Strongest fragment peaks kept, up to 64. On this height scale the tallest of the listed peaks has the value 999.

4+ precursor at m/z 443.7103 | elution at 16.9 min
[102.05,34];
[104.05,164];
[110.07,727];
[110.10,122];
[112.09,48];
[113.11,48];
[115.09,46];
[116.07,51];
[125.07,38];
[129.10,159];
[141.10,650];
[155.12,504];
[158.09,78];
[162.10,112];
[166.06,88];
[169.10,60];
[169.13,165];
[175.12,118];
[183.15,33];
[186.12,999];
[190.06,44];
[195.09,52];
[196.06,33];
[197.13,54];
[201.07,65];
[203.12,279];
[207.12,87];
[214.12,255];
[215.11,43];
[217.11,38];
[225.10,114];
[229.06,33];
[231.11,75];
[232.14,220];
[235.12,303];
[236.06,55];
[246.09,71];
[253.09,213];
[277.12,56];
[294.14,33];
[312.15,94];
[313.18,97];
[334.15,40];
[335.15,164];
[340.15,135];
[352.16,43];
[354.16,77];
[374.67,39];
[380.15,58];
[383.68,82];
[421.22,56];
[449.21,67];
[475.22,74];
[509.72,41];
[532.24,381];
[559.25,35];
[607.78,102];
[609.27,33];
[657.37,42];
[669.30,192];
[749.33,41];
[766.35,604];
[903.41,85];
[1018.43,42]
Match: (cam)-GVVMNPVDHPHGGGEGR (more likely than not, 70%)
Peak labels: 102.05: imm E, 104.05: imm M, 110.07: imm H, 112.09: imm R-17, 158.09: y1-17, 169.13: internal PV-28, 175.12: y1, 186.12: a2, 197.13: internal PV, 203.12: internal VM-28, 207.12: internal HP-28, 214.12: b2, 215.11: y2-17, 225.10: internal DH-28, 231.11: internal VM, 232.14: y2, 235.12: internal HP, 246.09: internal MN, 253.09: internal DH, 312.15: internal PVD, 313.18: b3, 335.15: y7^2, 340.15: y10^3, 352.16: internal VDH, 374.67: y8-18^2, 383.68: y8^2, 449.21: internal PVDH, 475.22: y5, 509.72: y10^2, 532.24: y6, 559.25: y11^2, 607.78: y12^2, 669.30: y7, 749.33: y8-17, 766.35: y8, 903.41: y9, 1018.43: y10

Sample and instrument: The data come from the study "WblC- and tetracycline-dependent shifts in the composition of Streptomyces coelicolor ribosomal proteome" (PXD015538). The sample was taken from Streptomyces coelicolor A3(2). Sample details: strain: A3(2); material: 70S ribosome fraction; genotype: wblC deletion mutant; treatment: tetracycline; dose: 0.25 µg/ml; time: 2 h. The enzyme used for digestion was trypsin. Tandem mass spectra were obtained on Q Exactive by means of HCD fragmentation.